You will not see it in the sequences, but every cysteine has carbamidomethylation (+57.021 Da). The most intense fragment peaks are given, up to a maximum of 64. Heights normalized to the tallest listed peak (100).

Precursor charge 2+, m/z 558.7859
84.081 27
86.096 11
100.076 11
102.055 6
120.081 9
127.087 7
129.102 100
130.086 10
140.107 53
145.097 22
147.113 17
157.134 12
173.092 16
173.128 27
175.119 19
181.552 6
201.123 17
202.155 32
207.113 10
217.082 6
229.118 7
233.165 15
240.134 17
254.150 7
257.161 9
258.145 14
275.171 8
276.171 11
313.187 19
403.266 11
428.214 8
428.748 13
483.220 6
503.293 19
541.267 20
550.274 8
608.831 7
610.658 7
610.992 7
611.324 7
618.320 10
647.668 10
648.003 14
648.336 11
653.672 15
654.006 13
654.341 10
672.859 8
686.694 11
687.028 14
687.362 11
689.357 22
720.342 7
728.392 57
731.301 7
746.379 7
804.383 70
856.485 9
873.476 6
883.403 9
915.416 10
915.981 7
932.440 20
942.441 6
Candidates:
1. K[Propionyl]QDADSLQR (prob. 0.90)
Chemical formula: C45H77N15O18; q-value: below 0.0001; From protein: Farnesyl pyrophosphate synthase (FDPS, P14324); Residues: 142-150; Taxon: Homo sapiens
Annotated peaks:
175.119 y1
503.293 y4
618.320 y5
689.357 y6
804.383 y7
932.440 y8
313.187 b2
428.214 b3
915.416 y8-17
157.134 a1
550.274 prec-17^2+
86.096 immonium L/I

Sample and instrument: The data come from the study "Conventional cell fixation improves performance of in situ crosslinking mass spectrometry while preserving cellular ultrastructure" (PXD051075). Species in the dataset: Escherichia coli and Homo sapiens. The study tests whether pre-fixing cells with 4% formaldehyde, optionally followed by Triton X-100 permeabilization, preserves cell structure and improves in situ protein labeling and crosslinking for crosslinking mass spectrometry. These runs are monovalent NHS-ester labeling experiments in A549 lung carcinoma cells, comparing live cells with formaldehyde-fixed and fixed plus permeabilized cells, to measure the percent of the proteome labeled. Conditions of this sample: strain: A549; material: cells; treatment: no fixation; dose: 1 mM labeling reagent; time: 30 min labeling; medium: Ham's F-12K with 10% FBS. Proteins were digested with trypsin. Acquisition details: instrument Orbitrap Eclipse, fragmentation HCD.